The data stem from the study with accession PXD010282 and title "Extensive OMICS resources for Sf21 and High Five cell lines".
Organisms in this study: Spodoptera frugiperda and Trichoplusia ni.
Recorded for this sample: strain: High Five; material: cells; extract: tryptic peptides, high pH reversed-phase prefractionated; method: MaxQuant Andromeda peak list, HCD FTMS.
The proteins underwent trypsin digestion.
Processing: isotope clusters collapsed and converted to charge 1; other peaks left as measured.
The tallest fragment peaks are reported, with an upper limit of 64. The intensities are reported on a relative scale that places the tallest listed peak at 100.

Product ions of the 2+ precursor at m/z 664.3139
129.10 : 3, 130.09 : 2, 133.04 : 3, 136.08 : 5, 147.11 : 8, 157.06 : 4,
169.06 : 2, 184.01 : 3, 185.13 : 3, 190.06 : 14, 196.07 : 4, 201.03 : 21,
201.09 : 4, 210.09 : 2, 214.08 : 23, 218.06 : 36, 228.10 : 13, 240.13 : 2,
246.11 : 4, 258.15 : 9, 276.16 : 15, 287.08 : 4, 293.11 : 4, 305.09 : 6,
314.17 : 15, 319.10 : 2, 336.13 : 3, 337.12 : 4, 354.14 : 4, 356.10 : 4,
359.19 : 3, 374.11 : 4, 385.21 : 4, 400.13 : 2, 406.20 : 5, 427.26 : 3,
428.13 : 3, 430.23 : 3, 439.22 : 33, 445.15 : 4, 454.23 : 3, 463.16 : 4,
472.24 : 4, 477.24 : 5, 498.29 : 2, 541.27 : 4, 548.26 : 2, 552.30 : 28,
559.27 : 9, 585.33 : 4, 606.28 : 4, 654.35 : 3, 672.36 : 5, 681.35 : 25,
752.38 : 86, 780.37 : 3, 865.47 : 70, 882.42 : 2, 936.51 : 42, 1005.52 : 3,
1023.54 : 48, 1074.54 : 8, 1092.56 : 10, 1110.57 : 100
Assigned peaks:
129.10  y1-H2O
130.09  y1-NH3
133.04  Imm-C(cam)
136.08  Imm-Y
147.11  y1
185.13  internal-AI
190.06  a2
201.09  internal-AE
218.06  b2
228.10  internal-SSA-H2O
246.11  internal-SSA
258.15  y2-H2O
276.16  y2
287.08  b3-H2O
293.11  internal-YE
305.09  b3
314.17  internal-IAE
359.19  internal-SSAI
374.11  b4-H2O
385.21  internal-AIAE
406.20  internal-ELY
427.26  internal-IAEL
439.22  y3
445.15  b5-H2O
463.16  b5
477.24  internal-AELY
552.30  y4
681.35  y5
752.38  y6
865.47  y7
936.51  y8
1005.52  y9-H2O
1023.54  y9
1092.56  y10-H2O
1110.57  y10
Likeliest peptide: GC(cam)SSAIAELYEK
Chance of being right: 99%
Chemical formula: C56H90N14O21S
Monoisotopic mass: 1326.6126 Da
Bond coverage: 10 of 11
Source protein: Tetraspanin (LOC113506671, A0A7E5WXS0)
Taxon: Trichoplusia ni
Measured neutral mass: 1326.613 Da